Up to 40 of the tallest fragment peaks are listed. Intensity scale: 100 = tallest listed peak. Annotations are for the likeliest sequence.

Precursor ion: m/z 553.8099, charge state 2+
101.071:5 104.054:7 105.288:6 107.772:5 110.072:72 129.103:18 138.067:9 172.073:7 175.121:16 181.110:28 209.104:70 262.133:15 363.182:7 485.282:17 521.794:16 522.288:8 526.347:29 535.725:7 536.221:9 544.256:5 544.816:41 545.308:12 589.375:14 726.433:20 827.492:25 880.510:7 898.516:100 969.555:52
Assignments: 110.07 (imm(H)), 175.12 (y1), 181.11 (a2), 209.10 (b2), 262.13 (b3-18), 363.18 (b4-18), 485.28 (y9^2+), 589.38 (y5), 726.43 (y6), 827.49 (y7), 880.51 (y8-18), 898.52 (y8), 969.56 (y9)
Candidate: HAATHSLLTR
P(correct): 0.99
Molecular formula: C47H79N17O14 | Cleavages seen: 6 of 9 | Protein: UvrABC system protein B (uvrB, A0A4P6HKY5) | Observed mass: 1105.605 Da

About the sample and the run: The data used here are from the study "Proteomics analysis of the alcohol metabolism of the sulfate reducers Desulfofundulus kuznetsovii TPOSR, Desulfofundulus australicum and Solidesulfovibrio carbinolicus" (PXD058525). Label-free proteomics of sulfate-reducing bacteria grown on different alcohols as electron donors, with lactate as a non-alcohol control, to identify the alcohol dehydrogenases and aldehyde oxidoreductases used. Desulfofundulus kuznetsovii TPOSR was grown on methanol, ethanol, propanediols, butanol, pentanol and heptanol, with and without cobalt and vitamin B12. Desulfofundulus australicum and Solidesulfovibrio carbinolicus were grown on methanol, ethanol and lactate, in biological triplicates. Sample conditions: material: cells; genotype: wild type; treatment: electron donor: ethanol; dose: 20 mM; medium: sulfate basal medium with cobalt and vitamin B12; time: mid-exponential phase. Protein cleavage by trypsin. The instrument was Orbitrap Exploris 480, and the fragmentation method was HCD.